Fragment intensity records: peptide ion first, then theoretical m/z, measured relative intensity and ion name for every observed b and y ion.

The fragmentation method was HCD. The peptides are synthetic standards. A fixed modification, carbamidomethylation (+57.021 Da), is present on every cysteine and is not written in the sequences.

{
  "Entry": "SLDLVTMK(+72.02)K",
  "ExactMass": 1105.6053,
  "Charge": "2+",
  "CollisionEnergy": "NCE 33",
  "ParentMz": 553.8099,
  "moz": [147.113, 201.123, 316.150, 347.229, 429.234, 478.269, 510.294, 528.303, 579.317, 629.350, 678.385, 760.391, 791.470, 906.496, 1019.581],
  "relInt": [77, 755, 999, 657, 207, 301, 15, 15, 892, 9, 648, 38, 321, 907, 10],
  "ann": ["y1+", "b2+", "b3+", "y2+", "b4+", "y3+", "y8++", "b5+", "y4+", "b6+", "y5+", "b7+", "y6+", "y7+", "y8+"]
}

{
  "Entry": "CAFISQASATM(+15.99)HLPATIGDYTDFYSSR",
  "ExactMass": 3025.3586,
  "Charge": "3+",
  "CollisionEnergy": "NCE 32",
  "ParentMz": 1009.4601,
  "moz": [175.119, 330.161, 349.183, 438.198, 512.246, 659.315, 662.296, 707.318, 748.339, 766.355, 774.342, 796.865, 801.874, 853.407, 875.389, 908.940, 995.454, 1037.472, 1038.453, 1045.978, 1081.497, 1125.013, 1127.019, 1153.480, 1160.531, 1210.501, 1224.560, 1258.067, 1268.076, 1323.585, 1324.619, 1398.153, 1424.633, 1495.670, 1531.703, 1592.723, 1602.740, 1705.807, 1816.872],
  "relInt": [999, 156, 90, 277, 284, 593, 125, 72, 41, 119, 233, 30, 170, 953, 345, 253, 49, 47, 346, 45, 84, 98, 15, 151, 136, 560, 93, 13, 472, 285, 290, 32, 47, 32, 125, 686, 12, 60, 199],
  "ann": ["y1+", "y5++", "y3+", "y7++", "y4+", "y5+", "y11++", "b6+", "y13++", "b14++", "y6+", "y14++", "b15++", "y15++", "y7+", "b17++", "y17++", "b10+", "y8+", "y18++", "y19++", "y20++", "b21++", "y9+", "y21++", "y10+", "y22++", "b23++", "y23++", "y11+", "y24++", "y25++", "y12+", "y13+", "b14+", "y14+", "b15+", "y15+", "b17+"]
}

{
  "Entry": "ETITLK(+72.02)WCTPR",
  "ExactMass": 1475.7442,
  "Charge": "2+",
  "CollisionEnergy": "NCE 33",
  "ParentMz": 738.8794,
  "moz": [175.119, 231.098, 272.172, 344.182, 373.219, 623.834, 1347.709],
  "relInt": [999, 253, 231, 204, 304, 567, 122],
  "ann": ["y1+", "b2+", "y2+", "b3+", "y3+", "y9++", "y10+"]
}

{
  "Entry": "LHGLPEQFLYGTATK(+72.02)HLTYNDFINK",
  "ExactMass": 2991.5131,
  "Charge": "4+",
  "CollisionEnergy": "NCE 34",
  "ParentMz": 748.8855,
  "moz": [147.113, 251.150, 261.156, 261.158, 308.172, 324.179, 374.240, 388.208, 421.256, 461.743, 521.308, 647.351, 775.410, 783.402, 869.444, 897.955, 913.441, 922.478, 979.486, 1014.489, 1035.562, 1109.563, 1127.573, 1264.632],
  "relInt": [468, 266, 698, 698, 309, 103, 219, 123, 389, 193, 194, 294, 775, 142, 94, 234, 125, 999, 398, 251, 305, 105, 171, 320],
  "ann": ["y1+", "b2+", "y2+", "y4++", "b3+", "b6++", "y3+", "b7++", "b4+", "b8++", "y4+", "b6+", "b7+", "y12++", "y14++", "y15++", "y7+", "b8+", "y16++", "y8+", "b9+", "y18++", "y9+", "y10+"]
}

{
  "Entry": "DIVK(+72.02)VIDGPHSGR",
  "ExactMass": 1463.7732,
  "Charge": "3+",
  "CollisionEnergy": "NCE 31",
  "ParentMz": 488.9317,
  "moz": [175.119, 228.619, 229.118, 305.656, 319.172, 328.187, 363.170, 419.712, 456.231, 469.246, 528.303, 553.284, 569.304, 610.306, 618.838, 725.333, 838.417, 937.485],
  "relInt": [110, 66, 787, 460, 269, 148, 144, 327, 31, 521, 94, 85, 655, 999, 48, 678, 614, 424],
  "ann": ["y1+", "y4++", "b2+", "y6++", "y3+", "b3+", "y7++", "y8++", "y4+", "y9++", "b4+", "y5+", "y10++", "y6+", "y11++", "y7+", "y8+", "y9+"]
}

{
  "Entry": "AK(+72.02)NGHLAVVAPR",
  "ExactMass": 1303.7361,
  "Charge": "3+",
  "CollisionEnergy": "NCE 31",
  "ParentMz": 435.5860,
  "moz": [172.108, 175.119, 271.176, 272.160, 290.646, 343.209, 347.188, 382.706, 431.767, 442.277, 443.225, 460.277, 517.293, 517.299, 541.346, 580.284, 612.383, 617.357, 693.368, 725.467, 764.405, 862.526, 863.473, 919.547],
  "relInt": [9, 999, 143, 322, 117, 463, 256, 55, 269, 475, 28, 30, 195, 195, 365, 241, 531, 133, 32, 195, 23, 13, 46, 10],
  "ann": ["y3++", "y1+", "y5++", "b2+", "b5++", "y3+", "b6++", "b7++", "y8++", "y4+", "b4+", "y9++", "b10++", "y10++", "y5+", "b5+", "y6+", "y11++", "b6+", "y7+", "b7+", "y8+", "b8+", "y9+"]
}

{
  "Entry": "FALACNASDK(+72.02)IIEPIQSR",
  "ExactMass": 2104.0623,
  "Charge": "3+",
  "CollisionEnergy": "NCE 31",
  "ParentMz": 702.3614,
  "moz": [175.119, 219.113, 262.151, 300.677, 332.197, 390.210, 403.234, 478.282, 575.763, 600.346, 679.370, 729.389, 771.910, 801.895, 842.473, 943.986, 950.404, 955.557, 979.504, 1150.520, 1263.604, 1357.732],
  "relInt": [267, 152, 70, 271, 113, 198, 96, 26, 10, 999, 24, 723, 13, 22, 771, 18, 22, 146, 5, 4, 6, 3],
  "ann": ["y1+", "b2+", "y2+", "y5++", "b3+", "y3+", "b4+", "y8++", "b10++", "y5+", "y11++", "y6+", "y13++", "b14++", "y7+", "y16++", "b9+", "y8+", "y17++", "b10+", "b11+", "y11+"]
}